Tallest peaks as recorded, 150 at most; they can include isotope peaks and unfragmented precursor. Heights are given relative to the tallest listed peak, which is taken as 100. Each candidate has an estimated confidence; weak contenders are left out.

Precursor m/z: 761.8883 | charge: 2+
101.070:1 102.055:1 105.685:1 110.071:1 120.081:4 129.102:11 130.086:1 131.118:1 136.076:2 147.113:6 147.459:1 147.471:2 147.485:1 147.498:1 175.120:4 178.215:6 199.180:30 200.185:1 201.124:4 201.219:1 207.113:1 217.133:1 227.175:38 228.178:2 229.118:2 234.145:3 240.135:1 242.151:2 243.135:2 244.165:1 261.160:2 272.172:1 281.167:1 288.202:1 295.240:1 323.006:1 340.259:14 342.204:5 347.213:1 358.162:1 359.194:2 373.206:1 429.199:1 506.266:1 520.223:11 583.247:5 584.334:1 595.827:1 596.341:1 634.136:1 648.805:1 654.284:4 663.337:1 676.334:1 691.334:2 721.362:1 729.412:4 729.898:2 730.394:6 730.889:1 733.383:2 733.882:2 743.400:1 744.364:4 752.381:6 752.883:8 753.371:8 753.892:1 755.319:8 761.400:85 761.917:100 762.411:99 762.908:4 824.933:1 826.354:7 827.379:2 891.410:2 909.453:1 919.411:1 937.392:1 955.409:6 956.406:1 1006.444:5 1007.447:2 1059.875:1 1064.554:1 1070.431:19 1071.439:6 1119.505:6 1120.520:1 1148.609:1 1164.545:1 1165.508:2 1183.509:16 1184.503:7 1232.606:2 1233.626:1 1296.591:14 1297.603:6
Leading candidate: IILLDEATASM(ox)DSK
Estimated probability: 99%
Could also be: -
Modified residues: oxidation on M11
Mass error: +1.6 ppm
Explained intensity: 40%
Bonds covered: 10 of 13
Precursor neutral mass: 1521.762 Da
Peak annotations:
imm. E 102.055
y1-H2O 129.102
y1-NH3 130.086
y1 147.113
a2 199.180
a2 M+1 200.185
internal-LD-CO 201.124
b2 227.175
b2 M+1 228.178
internal-LD 229.118
y2 234.145
b3 340.259
internal-LLD 342.204
internal-LDE 358.162
internal-LDEA 429.199
y5 583.247
y12²⁺ 648.805
y6 654.284
y7-CH4SO 691.334
precursor-CH4SO²⁺ 729.898
precursor-H2O²⁺ 752.883
precursor-NH3²⁺ 753.371
y7 755.319
y8 826.354
y9-CH4SO 891.410
y9-H2O 937.392
y9 955.409
y9 M+1 956.406
y10-CH4SO 1006.444
y10-CH4SO M+1 1007.447
y10 1070.431
y10 M+1 1071.439
y11-CH4SO 1119.505
y11-CH4SO M+1 1120.520
y11-H2O 1165.508
y11 1183.509
y11 M+1 1184.503
y12-CH4SO 1232.606
y12-CH4SO M+1 1233.626
y12 1296.591
y12 M+1 1297.603

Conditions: Sample conditions: run type: standard; material: synthetic tryptic peptide pool. The instrument was Orbitrap Fusion ETD, and the fragmentation method was HCD. The sample consists of synthetic peptides.